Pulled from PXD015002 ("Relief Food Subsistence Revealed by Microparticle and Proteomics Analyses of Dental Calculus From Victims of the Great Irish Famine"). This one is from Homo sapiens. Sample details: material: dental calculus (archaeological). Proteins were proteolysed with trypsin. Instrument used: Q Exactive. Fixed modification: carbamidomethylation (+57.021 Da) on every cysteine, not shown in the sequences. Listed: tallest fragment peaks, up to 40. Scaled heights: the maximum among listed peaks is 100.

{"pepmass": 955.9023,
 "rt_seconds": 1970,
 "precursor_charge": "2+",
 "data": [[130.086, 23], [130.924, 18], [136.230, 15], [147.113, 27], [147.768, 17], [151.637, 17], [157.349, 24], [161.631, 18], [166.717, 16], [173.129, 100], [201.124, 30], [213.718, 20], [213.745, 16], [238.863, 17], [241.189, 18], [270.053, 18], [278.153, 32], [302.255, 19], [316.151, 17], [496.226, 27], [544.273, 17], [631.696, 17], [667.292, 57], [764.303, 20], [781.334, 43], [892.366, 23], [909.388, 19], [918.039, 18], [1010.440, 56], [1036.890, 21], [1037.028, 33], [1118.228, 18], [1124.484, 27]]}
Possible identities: no reliable match
Neutral mass: 1909.790 Da